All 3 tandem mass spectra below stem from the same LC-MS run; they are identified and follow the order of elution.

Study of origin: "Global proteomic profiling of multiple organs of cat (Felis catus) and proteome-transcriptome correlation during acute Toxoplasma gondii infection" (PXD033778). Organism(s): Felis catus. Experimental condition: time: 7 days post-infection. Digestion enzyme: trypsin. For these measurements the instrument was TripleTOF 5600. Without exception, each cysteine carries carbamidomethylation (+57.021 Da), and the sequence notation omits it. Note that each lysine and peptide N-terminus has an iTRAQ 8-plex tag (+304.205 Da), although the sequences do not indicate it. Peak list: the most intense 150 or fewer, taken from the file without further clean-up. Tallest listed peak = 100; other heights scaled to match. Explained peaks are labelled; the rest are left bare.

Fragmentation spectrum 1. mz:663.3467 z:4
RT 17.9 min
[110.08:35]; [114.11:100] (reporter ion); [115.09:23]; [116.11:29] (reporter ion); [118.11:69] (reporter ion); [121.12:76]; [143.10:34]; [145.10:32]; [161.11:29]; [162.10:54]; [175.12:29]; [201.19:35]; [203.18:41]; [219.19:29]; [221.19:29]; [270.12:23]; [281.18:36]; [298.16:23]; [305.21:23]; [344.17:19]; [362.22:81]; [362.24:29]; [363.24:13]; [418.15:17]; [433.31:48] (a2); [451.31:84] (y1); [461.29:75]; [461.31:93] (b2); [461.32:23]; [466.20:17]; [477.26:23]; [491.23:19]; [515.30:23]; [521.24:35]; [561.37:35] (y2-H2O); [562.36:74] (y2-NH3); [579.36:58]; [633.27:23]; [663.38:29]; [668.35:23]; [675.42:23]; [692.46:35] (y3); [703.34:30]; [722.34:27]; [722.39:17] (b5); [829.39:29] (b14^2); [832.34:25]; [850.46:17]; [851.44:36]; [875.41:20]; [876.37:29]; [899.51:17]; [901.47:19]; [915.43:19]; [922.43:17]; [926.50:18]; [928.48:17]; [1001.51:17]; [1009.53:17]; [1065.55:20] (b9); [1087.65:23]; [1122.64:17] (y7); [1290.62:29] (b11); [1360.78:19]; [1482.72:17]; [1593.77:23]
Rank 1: GVM[Oxidation]GGQSAGPQHTEAETIQK (probable)
Protein's organism: Felis catus
Order not shown by the fragments: G1-V2, M3-G5, Q6-G9, P10-Q11, H12-T13, A15-T17, I18-Q19

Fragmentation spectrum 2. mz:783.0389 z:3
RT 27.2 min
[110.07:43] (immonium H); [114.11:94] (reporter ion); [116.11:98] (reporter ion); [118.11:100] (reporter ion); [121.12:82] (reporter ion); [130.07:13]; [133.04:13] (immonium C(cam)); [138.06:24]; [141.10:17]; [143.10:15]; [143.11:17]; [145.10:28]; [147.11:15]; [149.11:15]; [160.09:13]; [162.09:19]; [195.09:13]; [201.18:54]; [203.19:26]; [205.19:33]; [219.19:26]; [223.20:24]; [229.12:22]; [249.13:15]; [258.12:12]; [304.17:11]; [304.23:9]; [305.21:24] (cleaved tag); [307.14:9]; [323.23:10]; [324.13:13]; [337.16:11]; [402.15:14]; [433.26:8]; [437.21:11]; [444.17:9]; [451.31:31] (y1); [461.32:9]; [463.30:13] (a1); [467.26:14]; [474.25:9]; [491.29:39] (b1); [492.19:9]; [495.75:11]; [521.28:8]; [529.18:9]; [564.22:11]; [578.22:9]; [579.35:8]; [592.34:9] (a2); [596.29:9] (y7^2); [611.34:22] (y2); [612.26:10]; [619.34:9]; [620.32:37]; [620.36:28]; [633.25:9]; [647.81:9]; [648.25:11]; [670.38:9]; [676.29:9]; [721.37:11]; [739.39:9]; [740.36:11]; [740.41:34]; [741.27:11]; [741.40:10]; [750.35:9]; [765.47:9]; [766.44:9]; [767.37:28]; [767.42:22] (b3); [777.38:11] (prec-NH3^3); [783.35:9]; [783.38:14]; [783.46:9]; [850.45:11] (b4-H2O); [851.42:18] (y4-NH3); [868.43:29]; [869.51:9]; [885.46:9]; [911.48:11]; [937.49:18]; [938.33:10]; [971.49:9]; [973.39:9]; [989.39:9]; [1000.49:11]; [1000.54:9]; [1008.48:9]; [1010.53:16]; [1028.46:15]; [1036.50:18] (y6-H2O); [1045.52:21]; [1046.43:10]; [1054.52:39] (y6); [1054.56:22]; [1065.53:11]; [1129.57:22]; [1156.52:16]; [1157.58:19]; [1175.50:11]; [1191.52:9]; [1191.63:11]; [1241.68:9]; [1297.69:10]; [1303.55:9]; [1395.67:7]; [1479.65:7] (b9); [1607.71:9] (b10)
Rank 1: WEFTCQHGEQECK (secure)
Protein's organism: Felis catus
Order not shown by the fragments: E2-F3, T4-Q6, G8-E9

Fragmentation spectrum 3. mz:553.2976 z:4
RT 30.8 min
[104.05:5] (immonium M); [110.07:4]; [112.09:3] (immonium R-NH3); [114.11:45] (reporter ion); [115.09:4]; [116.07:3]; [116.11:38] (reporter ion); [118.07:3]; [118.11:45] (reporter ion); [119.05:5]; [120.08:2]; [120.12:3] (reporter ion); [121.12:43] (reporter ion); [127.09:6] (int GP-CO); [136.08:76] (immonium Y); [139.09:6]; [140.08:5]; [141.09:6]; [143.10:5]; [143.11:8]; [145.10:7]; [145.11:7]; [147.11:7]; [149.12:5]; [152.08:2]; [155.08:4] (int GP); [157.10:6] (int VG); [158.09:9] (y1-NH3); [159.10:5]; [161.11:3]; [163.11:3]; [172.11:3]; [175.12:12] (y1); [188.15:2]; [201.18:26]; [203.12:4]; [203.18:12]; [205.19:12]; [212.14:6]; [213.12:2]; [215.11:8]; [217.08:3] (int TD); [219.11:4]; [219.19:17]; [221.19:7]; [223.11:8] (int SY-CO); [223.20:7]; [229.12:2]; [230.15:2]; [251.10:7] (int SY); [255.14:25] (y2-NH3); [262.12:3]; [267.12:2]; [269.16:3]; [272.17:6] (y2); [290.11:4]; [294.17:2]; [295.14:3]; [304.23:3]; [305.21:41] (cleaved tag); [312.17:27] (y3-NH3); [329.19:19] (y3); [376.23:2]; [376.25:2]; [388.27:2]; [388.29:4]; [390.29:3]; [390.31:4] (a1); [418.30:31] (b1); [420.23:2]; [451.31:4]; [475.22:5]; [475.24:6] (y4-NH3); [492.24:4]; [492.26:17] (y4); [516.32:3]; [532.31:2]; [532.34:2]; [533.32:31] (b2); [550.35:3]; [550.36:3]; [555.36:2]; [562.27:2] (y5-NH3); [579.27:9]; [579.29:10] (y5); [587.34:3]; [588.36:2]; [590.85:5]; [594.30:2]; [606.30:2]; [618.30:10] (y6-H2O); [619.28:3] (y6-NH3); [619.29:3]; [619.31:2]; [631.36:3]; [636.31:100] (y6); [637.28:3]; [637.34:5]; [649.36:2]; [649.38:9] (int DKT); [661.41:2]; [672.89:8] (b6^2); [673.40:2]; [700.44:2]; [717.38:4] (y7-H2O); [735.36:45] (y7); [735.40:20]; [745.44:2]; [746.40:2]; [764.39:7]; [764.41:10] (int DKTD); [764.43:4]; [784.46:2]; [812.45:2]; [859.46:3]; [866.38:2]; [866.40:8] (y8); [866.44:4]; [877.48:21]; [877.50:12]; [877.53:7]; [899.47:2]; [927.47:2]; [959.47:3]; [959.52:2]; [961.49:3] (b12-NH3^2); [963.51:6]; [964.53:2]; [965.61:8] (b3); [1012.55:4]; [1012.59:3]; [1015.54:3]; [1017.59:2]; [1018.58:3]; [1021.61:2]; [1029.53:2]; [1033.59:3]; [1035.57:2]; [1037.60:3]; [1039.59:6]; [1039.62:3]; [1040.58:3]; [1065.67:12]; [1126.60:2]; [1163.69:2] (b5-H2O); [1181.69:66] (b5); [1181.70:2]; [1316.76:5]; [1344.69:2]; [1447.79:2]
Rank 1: IDKTDYMVGSYGPR (secure)
Protein's organism: Felis catus
Order not shown by the fragments: T4-D5